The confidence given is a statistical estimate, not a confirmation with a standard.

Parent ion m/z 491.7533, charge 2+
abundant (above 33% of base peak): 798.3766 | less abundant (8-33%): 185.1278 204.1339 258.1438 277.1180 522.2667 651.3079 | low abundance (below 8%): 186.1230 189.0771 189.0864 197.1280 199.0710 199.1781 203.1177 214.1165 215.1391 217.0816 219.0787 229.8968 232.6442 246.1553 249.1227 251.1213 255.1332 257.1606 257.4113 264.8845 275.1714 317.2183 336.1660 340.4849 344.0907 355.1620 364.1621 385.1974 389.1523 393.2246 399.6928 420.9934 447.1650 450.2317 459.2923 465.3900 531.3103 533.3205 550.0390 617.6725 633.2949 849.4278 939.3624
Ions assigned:
- 246.1553: y2+ +AR
- 393.2246: y3+ +F
- 522.2667: y4+ +E
- 651.3079: y5+ +E
- 798.3766: y6+ +F
- 399.6928: y6++
- 185.1278: b2+ +AI
- 633.2949: y5-H2O+
- 249.1227: int. FE-CO
- 277.1180: int. FE
Peptide: AIFEEFAR
Confidence: high
Modifications: none
Molecular formula: C46H67N11O13
Calculated monoisotopic mass: 981.4920 Da
Intensity explained: 57%
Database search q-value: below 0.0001
Protein: Putative complex I protein (CTHT_0052220, G0SDL6)
Protein positions: 779-786
Organism: Chaetomium thermophilum
Measured neutral mass: 981.492 Da
Stretches of unproven order: A1-I2, A7-R8

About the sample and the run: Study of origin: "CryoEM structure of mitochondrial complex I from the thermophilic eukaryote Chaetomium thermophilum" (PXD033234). The specimen is from Thermochaetoides thermophila. Proteolytic enzyme: trypsin. The instrument in this experiment was Orbitrap Fusion Lumos; ions were fragmented by HCD.